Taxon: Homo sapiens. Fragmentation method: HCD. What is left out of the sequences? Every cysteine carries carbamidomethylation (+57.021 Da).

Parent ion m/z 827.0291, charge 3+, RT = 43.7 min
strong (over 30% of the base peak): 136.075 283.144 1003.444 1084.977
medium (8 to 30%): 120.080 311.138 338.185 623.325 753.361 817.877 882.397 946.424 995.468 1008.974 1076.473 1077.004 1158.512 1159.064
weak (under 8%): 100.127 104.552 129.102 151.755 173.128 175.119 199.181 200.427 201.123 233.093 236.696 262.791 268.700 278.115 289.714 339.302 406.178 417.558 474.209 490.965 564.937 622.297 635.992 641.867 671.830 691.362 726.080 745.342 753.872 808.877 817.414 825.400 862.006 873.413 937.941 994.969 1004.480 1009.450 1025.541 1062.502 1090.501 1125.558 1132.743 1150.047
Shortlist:
1. YFYNQEEYVRFDSDVGEYR 99%
Mods: none
Chemical formula: C113H151N27O37
Precursor mass error: -4.4 ppm
Intensity explained: 74%
Backbone bonds with an ion: 12 of 18
Order not fixed by the main ion series: R10-D14, V15-E17
Ions assigned: F immonium 120.080, Y immonium 136.075, y1 175.119, int. YN 278.115, a2 283.144, b2 311.138, y2 338.185, b3 474.209, y10^2+ 622.297, y5 623.325, y11^2+ 671.830, y12^2+ 753.361, y13-H2O^2+ 808.877, y13^2+ 817.877, y14^2+ 882.397, y15^2+ 946.424, y16^2+ 1003.444, y17-NH3^2+ 1076.473, y17^2+ 1084.977, y18^2+ 1158.512